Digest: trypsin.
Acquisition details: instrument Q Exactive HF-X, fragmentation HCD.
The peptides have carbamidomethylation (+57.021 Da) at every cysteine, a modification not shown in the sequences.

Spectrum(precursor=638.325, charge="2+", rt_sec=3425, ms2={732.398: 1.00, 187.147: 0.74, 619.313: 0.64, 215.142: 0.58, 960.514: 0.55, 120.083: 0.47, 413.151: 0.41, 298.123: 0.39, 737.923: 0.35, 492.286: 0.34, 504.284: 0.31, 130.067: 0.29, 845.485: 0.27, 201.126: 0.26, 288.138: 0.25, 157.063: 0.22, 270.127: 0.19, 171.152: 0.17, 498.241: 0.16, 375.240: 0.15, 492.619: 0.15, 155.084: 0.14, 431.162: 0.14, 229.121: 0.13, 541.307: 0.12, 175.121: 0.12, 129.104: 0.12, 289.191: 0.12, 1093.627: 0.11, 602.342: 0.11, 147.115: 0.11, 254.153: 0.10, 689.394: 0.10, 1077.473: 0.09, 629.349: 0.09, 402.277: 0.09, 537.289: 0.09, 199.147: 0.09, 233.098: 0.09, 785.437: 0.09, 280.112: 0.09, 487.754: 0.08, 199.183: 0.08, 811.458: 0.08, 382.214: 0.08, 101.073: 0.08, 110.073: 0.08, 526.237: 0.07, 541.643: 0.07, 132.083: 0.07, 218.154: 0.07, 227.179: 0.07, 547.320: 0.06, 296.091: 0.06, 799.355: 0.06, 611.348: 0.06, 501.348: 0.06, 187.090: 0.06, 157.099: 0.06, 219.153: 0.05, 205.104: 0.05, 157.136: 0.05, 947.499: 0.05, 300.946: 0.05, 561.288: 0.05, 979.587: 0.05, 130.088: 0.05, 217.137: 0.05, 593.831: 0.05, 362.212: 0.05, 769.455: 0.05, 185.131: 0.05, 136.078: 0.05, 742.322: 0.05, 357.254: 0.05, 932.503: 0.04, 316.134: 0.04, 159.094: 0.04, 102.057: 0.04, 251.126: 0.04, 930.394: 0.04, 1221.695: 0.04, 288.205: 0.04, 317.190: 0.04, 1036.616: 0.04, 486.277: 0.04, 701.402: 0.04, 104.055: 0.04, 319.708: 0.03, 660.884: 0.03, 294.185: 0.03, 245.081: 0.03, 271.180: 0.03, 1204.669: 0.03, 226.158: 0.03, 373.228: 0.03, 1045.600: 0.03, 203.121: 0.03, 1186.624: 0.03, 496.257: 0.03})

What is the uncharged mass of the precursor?
Subtract 1.00728 from the m/z and multiply the result by 2: 1274.635 Da.

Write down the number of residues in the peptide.
Residue count: 10.

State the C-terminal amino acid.
Arginine, written R.

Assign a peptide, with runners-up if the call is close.
EWDILDESLR
Estimated probability: 0.99

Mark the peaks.
y1 175.12
y2 288.21
y3 375.24
y4 504.28
y5 619.31
y6 732.40
y7 845.49
y8 960.51
b2 316.13
b3 431.16
y2-NH3 271.18
y4-H2O 486.28
b2-H2O 298.12
b3-H2O 413.15
b4-H2O 526.24
a1 102.06
a2 288.14
immonium W 159.09

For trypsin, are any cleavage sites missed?
There are none.